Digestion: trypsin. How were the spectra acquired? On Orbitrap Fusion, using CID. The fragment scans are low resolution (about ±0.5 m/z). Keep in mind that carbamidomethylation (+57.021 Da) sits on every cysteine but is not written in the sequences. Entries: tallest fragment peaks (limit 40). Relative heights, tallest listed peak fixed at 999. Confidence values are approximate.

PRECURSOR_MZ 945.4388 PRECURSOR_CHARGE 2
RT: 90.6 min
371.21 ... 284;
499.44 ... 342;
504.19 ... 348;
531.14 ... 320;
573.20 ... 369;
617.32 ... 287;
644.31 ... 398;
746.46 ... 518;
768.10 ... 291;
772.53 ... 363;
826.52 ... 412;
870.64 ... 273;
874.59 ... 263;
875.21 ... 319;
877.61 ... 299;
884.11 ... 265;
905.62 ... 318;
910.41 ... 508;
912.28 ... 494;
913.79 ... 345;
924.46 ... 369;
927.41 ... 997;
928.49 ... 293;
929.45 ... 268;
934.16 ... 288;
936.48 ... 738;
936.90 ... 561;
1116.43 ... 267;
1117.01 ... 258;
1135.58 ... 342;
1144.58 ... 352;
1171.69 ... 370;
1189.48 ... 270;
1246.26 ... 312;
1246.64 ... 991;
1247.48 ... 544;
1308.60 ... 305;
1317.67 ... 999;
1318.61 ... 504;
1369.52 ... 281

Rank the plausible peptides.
{"ALEQMAGNEAEELDELK": "secure, 99%"}

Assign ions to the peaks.
- 371.21: y3-H2O
- 504.19: y4
- 573.20: b5
- 617.32: y5
- 644.31: b6
- 746.46: y6
- 875.21: y7
- 910.41: y16^2+
- 936.48: precursor-H2O^2+
- 1116.43: a11
- 1144.58: b11
- 1189.48: y10
- 1246.64: y11
- 1247.48: y11 isotope
- 1317.67: y12
- 1318.61: y12 isotope
- 1369.52: b13-NH3

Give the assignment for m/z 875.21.
m/z 875.21 is labelled y7, which refers to the last 7 residues (EELDELK), charge 1+.